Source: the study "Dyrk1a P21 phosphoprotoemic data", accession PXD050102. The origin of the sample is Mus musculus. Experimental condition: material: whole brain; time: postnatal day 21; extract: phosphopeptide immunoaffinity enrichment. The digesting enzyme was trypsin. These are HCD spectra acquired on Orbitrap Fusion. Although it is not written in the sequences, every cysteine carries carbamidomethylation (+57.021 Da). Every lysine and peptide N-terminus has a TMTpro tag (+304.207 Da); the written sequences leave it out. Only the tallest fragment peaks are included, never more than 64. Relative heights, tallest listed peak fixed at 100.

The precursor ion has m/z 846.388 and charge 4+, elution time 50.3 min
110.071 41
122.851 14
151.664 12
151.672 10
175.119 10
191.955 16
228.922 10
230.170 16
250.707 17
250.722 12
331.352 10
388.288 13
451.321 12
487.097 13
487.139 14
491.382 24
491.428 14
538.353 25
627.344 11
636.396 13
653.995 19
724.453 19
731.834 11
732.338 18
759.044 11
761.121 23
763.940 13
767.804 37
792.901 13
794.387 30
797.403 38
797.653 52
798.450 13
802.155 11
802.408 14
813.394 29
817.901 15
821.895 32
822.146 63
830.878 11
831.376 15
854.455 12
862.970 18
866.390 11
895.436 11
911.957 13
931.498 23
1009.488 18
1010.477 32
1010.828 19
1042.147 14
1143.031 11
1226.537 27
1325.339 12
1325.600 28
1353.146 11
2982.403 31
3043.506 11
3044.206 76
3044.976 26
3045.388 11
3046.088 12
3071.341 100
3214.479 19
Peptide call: GSETDTDSEVHES(ph)AS(ph)DKDSVSK
Probability: 99%
Mods: phosphorylation on S13 and phosphorylation on S15
Calculated monoisotopic mass: 3381.5320 Da
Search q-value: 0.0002
Protein match: Protein PRRC2C (Prrc2c, Q3TLH4)
Assigned peaks: {"451.321": "y1", "538.353": "y2", "724.453": "y4", "636.396": "y6++", "794.387": "b5", "895.436": "b6", "1226.537": "b9", "1325.600": "b10", "731.834": "b11++", "763.940": "y9-H3PO4++", "911.957": "y11-H3PO4++", "866.390": "b14-H3PO4++", "821.895": "parent-H3PO4++++", "110.071": "immonium H", "732.338": "b11++ isotope", "822.146": "parent-H3PO4++++ isotope"}